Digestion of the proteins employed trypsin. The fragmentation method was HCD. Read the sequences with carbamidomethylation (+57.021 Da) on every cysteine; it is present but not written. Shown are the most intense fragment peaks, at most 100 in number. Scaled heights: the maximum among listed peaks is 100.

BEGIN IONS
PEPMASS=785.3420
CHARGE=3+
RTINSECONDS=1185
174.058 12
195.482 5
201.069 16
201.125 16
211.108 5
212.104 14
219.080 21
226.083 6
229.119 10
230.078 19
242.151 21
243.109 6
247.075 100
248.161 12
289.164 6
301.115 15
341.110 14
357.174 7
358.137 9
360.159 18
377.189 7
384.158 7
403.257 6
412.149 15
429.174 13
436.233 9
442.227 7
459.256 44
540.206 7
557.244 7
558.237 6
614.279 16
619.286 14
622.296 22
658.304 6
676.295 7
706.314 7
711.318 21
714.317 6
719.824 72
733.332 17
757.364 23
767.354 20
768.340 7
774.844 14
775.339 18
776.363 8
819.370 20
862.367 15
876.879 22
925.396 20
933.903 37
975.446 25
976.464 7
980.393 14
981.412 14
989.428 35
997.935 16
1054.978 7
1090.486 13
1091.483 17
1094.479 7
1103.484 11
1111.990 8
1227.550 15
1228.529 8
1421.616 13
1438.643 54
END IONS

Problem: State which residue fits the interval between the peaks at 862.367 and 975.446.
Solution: Observed 113.079, residue mass 113.084, matched to leucine or isoleucine (L/I).

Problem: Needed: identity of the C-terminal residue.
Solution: K = lysine.

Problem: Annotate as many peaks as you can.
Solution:
  248.161 y2+ +TK
  459.256 y4+ +PN
  619.286 y5+ +C
  733.332 y6+ +N
  862.367 y7+ +E
  975.446 y8+ +L
  1090.486 y9+ +D
  1227.550 y10+ +H
  614.279 y10++
  1438.643 y12+ +PN
  719.824 y12++
  819.370 y14++ +AQ
  876.879 y15++ +D
  933.903 y16++ +N
  997.935 y17++ +Q
  1111.990 y19++ +DI
  247.075 b2+ +MD
  360.159 b3+ +I
  442.227 y4-NH3+
  1421.616 y12-NH3+
  711.318 y12-NH3++
  774.844 y13-H2O++
  775.339 y13-NH3++
  925.396 y16-NH3++
  989.428 y17-NH3++
  1103.484 y19-NH3++
  219.080 a2+
  201.125 internal-DI-CO
  212.104 internal-PN
  229.119 internal-DI
  230.078 internal-ND
  242.151 internal-IQ
  243.109 internal-QN
  301.115 internal-NDA
  358.137 internal-QND
  429.174 internal-QNDA
  706.314 internal-PNHDLE
  1091.483 y9+ M+1

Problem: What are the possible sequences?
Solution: MDIQNDAQPNHDLENCPNTK
How sure: 99%

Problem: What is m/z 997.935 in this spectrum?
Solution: You are looking at y17++ at m/z 997.935, which corresponds to the last 17 residues (QNDAQPNHDLENCPNTK), charge 2+.

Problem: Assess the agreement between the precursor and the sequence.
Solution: We calculate m/z 785.3427, so the error is -0.9 ppm.

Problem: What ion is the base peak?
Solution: m/z 247.075 corresponds to b2+, i.e. the first 2 residues (MD), charge 1+.